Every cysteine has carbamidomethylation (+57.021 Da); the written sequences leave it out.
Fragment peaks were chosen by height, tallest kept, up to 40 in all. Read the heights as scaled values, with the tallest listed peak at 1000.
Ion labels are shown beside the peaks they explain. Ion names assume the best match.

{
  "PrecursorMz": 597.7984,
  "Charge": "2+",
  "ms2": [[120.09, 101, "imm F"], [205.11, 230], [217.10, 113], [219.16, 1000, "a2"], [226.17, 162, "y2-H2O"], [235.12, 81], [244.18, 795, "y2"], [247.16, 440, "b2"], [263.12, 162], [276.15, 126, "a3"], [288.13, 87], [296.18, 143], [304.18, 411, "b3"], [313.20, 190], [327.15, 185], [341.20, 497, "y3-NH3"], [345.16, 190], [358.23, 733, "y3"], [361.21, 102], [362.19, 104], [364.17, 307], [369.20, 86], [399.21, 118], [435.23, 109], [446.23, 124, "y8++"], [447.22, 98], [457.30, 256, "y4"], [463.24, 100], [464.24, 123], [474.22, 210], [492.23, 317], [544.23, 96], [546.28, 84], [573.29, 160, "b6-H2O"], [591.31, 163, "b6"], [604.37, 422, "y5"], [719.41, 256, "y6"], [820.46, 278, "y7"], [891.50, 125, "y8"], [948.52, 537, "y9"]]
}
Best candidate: VFGATDFVNPK
Confidence: secure, 99%
Molecular formula: C56H83N13O16
Precursor error: -21.6 ppm
Source protein: Alcohol dehydrogenase 1-like (LOC115566408, A0A671WYC0)
Position in protein: 267-277
Stretches of unproven order: V1-F2, P10-K11

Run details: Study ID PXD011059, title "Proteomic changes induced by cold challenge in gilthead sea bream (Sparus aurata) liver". Sample origin: Sparus aurata. Experimental condition: material: liver (pool of three fish); time: t2 (end of 4-week cold maintenance at 11 °C); medium: experimental feed formulation; setting: recirculating aquaculture system tanks; extract: urea/thiourea/CHAPS protein extract, filter-aided tryptic digest. Digestion: trypsin. For these measurements the instrument was Q-Tof Ultima. Fragment tolerance: 0.5 m/z.